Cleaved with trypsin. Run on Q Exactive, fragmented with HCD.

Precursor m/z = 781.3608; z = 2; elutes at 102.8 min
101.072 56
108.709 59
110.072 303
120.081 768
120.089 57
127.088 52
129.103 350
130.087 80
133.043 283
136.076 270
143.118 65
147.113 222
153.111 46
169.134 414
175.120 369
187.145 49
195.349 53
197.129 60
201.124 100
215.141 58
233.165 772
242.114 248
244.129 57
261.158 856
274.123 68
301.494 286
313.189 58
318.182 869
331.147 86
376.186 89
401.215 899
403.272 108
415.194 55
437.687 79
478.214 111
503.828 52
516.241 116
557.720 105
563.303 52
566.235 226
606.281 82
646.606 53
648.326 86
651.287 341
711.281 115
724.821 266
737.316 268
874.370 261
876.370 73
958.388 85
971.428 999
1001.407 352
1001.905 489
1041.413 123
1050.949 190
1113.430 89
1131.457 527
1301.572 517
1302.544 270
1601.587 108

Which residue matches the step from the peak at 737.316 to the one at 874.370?
The gap equals 137.054 and corresponds to histidine (H), which has a residue mass of 137.059.

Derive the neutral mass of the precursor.
1560.707 Da, from (m/z − 1.00728) × 2.

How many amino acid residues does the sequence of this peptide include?
Its length is 13 residues.

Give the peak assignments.
147.11 y1 +K; 376.19 y3 +DN; 606.28 y5 +TE; 737.32 y6 +M; 874.37 y7 +H; 437.69 y7 2+; 971.43 y8 +P; 1131.46 y9 +C(+57.02); 566.24 y9 2+; 724.82 y12 2+ +FGI; 261.16 b2 +IF; 318.18 b3 +G; 1301.57 b11; 651.29 b11 2+; 129.10 y1-H2O; 130.09 y1-NH3; 244.13 y2-NH3; 557.72 y9-NH3 2+; 233.17 a2; 274.12 int IC(+57.02); 331.15 int GIC(+57.02); 478.21 int FGIC(+57.02); 711.28 int PHMTED; 110.07 H immonium; 120.08 F immonium; 133.04 C(cam) immonium

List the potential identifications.
IFGIC(+57.02)PHMTEDNK [strong, 85%]; alternatively IFGLC(+57.02)PHMTEDNK [very weak, 10%]

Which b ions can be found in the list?
b2, b3 and b11.